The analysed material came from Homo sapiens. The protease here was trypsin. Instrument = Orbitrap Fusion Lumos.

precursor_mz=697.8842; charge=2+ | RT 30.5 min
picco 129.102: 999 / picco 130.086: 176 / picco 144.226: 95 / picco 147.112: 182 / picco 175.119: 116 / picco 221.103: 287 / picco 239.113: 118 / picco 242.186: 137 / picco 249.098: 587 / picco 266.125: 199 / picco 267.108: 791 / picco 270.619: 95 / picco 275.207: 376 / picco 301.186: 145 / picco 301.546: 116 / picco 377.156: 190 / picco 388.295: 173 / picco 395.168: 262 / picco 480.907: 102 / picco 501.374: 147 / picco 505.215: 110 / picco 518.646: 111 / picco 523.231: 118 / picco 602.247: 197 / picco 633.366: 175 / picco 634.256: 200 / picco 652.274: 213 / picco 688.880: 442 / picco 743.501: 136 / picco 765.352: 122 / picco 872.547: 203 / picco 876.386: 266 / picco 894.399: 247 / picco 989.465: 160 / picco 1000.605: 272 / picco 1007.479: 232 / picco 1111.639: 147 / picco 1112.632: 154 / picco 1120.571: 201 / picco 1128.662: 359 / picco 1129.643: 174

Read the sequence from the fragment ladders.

The precursor at m/z 697.8842 with charge 2+ has a neutral mass of 1393.754 Da.

Series: y; read from: C-terminus; start: water plus a proton (19.018):
y1 147.112: +128.094 = K
y2 275.207: +128.095 = K
y3 388.295: +113.088 = L/I
y4 501.374: +113.079 = L/I
y6 743.501: +242.127 = a gap that may be E + L/I, or K + N (this step gives no order)
y7 872.547: +129.046 = E
y8 1000.605: +128.058 = Q
y9 1128.662: +128.057 = Q
Subtracting the last y ion from MH+: 266.10 = a gap that may be E + H (this step gives no order)

b series, read from the N-terminus, beginning at a proton (1.007):
b2 267.108: +266.101 = a gap that may be E + H (this step gives no order)
b3 395.168: +128.060 = Q
b4 523.231: +128.063 = Q
b5 652.274: +129.043 = E
b6 765.352: +113.078 = L/I
b7 894.399: +129.047 = E
b8 1007.479: +113.080 = L/I
b9 1120.571: +113.092 = L/I
End of the b ladder to MH+ - H2O: 256.18 = perhaps K + K

These steps get as far as <266.101>QQELELLKK, leaving the gaps open. L is written for L/I.

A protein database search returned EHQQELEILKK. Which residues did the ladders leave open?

The gap of 266.101 is EH, calculated 266.102.
Whole peptide: calculated 1393.757 Da, measured 1393.754.

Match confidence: 0.99
Matched peaks:
129.102,y1-H2O
130.086,y1-NH3
147.112,y1
239.113,a2
242.186,internal LK
249.098,b2-H2O
266.125,internal HQ
267.108,b2
275.207,y2
377.156,b3-H2O
388.295,y3
395.168,b3
501.374,y4
505.215,b4-H2O
523.231,b4
633.366,y10^2
634.256,b5-H2O
652.274,b5
688.880,p-H2O^2
743.501,y6
765.352,b6
872.547,y7
876.386,b7-H2O
894.399,b7
989.465,b8-H2O
1000.605,y8
1007.479,b8
1111.639,y9-NH3
1120.571,b9
1128.662,y9